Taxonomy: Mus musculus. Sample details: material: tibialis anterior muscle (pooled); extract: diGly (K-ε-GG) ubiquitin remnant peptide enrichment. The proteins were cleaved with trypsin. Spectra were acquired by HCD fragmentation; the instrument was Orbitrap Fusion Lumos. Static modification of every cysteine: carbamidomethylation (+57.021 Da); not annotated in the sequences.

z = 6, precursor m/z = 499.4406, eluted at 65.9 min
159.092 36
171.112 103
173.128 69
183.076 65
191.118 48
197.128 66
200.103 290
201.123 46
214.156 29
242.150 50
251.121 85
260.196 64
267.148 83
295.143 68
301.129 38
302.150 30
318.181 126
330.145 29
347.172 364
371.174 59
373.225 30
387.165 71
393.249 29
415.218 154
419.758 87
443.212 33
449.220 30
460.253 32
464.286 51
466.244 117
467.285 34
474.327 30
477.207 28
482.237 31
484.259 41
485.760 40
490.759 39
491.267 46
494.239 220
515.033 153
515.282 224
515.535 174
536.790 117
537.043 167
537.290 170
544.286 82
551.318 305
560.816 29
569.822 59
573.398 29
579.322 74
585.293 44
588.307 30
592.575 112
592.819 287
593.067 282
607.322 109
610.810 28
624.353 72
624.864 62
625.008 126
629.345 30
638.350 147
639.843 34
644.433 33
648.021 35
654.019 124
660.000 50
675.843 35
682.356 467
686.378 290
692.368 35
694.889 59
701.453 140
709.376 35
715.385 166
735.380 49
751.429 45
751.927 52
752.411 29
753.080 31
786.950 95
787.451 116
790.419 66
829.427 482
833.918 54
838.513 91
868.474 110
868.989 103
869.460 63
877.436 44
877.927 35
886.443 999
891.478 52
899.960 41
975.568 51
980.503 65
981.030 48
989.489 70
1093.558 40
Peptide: AQFFLQLSPSHYALLHYHHGAVTLLK
ID confidence: 0.99
Mods: none
Calculated monoisotopic mass: 2990.5919 Da
Mass error: +2.7 ppm
Bonds covered: 22 of 25
Source protein: ER membrane protein complex subunit 1 (Emc1, Q8C7X2)
Location: 290-315
Residues whose order the peaks leave open: A1-Q2, T23-L24, L25-K26
Peaks accounted for: 183.076 -> b2-NH3, 200.103 -> b2, 260.196 -> y2, 330.145 -> b3-NH3, 347.172 -> b3, 419.758 -> y8++, 466.244 -> a4, 474.327 -> y4, 477.207 -> b4-NH3, 494.239 -> b4, 560.816 -> y10-H2O++, 569.822 -> y10++, 573.398 -> y5, 579.322 -> y15+++, 607.322 -> b5, 625.008 -> y16+++, 629.345 -> y11-H2O++, 638.350 -> y11++, 644.433 -> y6, 654.019 -> y17+++, 686.378 -> y18+++, 694.889 -> y12++, 701.453 -> y7, 715.385 -> y19+++, 735.380 -> b6, 751.429 -> y13++, 751.927 -> y13++ isotope, 753.080 -> y20+++, 786.950 -> y14++, 787.451 -> y14++ isotope, 838.513 -> y8, 868.474 -> y15++, 975.568 -> y9
Likely interfering peptide: LGFMSAFVK, charge 2, m/z 500.27; its peaks: 171.112 -> b2, 318.181 -> b3, 393.249 -> y3, 449.220 -> b4, 464.286 -> y4, 551.318 -> y5, 682.356 -> y6, 829.427 -> y7, 886.443 -> y8